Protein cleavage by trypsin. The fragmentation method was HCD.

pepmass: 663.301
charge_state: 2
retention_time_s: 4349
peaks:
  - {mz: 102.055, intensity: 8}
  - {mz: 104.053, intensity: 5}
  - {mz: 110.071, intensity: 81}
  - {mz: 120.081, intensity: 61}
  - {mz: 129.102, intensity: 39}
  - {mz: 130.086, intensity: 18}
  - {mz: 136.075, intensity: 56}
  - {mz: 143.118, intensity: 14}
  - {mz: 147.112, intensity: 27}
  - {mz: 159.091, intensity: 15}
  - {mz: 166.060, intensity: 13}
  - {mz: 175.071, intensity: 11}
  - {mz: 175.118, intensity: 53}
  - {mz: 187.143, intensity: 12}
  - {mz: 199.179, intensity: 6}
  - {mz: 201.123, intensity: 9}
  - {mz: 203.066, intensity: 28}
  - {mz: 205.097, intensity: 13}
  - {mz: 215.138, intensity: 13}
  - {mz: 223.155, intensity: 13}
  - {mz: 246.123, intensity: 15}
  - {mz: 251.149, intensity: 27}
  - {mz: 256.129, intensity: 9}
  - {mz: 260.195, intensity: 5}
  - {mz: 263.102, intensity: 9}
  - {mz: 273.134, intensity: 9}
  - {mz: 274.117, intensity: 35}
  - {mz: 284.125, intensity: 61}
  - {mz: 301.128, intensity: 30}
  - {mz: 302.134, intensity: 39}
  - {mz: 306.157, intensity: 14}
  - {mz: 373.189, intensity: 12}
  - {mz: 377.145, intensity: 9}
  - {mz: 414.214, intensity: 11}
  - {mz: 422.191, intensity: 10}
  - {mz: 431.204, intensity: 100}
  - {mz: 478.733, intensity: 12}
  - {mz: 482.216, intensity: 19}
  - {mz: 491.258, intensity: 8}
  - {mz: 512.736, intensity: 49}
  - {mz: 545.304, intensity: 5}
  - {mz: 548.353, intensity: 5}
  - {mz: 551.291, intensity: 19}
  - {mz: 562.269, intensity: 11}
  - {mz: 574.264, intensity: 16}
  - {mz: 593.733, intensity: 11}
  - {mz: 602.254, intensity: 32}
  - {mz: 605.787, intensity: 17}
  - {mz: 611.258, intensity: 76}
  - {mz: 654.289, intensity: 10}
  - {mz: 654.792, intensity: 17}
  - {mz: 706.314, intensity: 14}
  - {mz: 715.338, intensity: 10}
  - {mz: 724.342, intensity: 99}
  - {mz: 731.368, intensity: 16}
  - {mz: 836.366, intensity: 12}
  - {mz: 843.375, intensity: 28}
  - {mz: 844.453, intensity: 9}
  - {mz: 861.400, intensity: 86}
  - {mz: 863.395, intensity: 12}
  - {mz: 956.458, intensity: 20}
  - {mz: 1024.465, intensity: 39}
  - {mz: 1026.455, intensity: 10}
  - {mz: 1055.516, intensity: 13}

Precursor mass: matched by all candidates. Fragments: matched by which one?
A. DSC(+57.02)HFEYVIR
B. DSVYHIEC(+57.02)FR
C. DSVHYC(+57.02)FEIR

B
The number of matched b and y ions is 4 for A, 14 for B and 9 for C.

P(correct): 99%
Matched peaks:
Imm-E 102.055
Imm-H 110.071
Imm-F 120.081
Imm-Y 136.075
a2 175.071
y1 175.118
b2 203.066
int(HI-CO) 223.155
int(HI) 251.149
int(YH-CO) 273.134
b3-H2O 284.125
int(YH) 301.128
b3 302.134
int(YHI) 414.214
y6²⁺ 431.204
y3 482.216
y7²⁺ 512.736
y8²⁺ 562.269
a5 574.264
b5 602.254
y9²⁺ 605.787
y4 611.258
p-H2O²⁺ 654.289
p-NH3²⁺ 654.792
b6 715.338
y5 724.342
y6 861.400
y7 1024.465